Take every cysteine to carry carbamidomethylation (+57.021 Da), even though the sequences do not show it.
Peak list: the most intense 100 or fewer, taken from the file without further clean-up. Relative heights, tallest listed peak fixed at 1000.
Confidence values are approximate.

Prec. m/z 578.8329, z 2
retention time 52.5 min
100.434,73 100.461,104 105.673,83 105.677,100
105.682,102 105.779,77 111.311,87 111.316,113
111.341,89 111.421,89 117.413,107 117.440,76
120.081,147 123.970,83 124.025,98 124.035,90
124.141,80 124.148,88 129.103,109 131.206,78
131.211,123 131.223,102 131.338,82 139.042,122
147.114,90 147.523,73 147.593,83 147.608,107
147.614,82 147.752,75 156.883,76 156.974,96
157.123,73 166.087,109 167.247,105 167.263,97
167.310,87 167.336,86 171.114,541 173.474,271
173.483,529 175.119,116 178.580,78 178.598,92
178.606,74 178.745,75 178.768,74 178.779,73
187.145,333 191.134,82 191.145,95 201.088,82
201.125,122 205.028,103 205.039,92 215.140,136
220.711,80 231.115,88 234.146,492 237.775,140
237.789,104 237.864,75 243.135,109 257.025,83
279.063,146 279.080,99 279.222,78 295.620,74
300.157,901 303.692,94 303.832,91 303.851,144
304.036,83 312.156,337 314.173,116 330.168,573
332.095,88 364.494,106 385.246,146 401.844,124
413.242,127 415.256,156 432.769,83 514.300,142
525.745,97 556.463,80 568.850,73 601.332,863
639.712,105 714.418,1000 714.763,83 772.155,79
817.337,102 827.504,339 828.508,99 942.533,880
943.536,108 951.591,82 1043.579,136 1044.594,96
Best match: LTDIISPIER
Match confidence: 99%
Lower-ranked matches: none close
Modifications: none | Theoretical neutral mass: 1155.6499 Da | Error: +1.1 ppm | Protein match: Flagellar motor switch protein FliN (fliN, Q72G17) | Protein positions: 156-165 | Protein's organism: Nitratidesulfovibrio vulgaris | Order not shown by the fragments: P7-E9
Peak identities:
  714.418 y6
  942.533 y8
  601.332 y5
  330.168 b3
  827.504 y7
  312.156 b3-H2O
  187.145 a2
  514.300 y4
  1043.579 y9
  215.140 b2
  175.119 y1
  943.536 y8 13C
  828.508 y7 13C

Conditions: The sample under study is from Nitratidesulfovibrio vulgaris str. Hildenborough. Recorded for this sample: strain: Hildenborough DSM 644; material: whole cell pellet; treatment: no sulfamethoxazole; dose: 0 µM; medium: hydrogen, acetate, sulfate; time: day 31, late stationary phase; extract: tryptic digest of crude extract. Proteins were subjected to digestion with trypsin. How were the spectra acquired? On Orbitrap Fusion, using HCD.